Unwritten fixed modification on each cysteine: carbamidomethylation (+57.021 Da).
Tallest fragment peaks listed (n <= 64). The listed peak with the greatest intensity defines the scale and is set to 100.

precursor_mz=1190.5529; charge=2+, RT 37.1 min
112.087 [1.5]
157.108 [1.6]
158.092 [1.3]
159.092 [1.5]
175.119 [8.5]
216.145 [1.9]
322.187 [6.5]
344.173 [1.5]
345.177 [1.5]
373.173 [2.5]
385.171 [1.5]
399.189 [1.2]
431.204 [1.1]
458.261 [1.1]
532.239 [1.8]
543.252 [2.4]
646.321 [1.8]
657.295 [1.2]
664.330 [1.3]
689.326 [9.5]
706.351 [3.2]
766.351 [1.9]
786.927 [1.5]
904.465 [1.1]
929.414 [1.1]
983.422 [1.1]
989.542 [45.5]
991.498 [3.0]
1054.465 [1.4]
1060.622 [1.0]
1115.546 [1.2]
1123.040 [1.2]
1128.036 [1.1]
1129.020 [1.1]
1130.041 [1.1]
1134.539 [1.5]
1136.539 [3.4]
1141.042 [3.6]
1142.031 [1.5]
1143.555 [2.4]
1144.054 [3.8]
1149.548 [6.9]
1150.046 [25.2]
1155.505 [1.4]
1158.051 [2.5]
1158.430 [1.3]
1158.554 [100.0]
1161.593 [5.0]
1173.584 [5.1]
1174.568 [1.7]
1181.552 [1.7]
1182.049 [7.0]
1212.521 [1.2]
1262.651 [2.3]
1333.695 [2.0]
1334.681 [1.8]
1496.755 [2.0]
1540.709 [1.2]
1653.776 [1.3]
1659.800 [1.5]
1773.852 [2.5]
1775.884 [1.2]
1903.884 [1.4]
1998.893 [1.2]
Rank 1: unassigned

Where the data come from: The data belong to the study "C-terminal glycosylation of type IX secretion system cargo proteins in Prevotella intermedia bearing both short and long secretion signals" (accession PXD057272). Species: Prevotella intermedia ATCC 25611 = DSM 20706. Experimental condition: strain: ATCC 25611; medium: brain-heart infusion and tryptic soy broth with hemin, vitamin K and cysteine; time: 24 h growth. The peptides result from digestion with trypsin. Mass spectrometer: Orbitrap Fusion Lumos.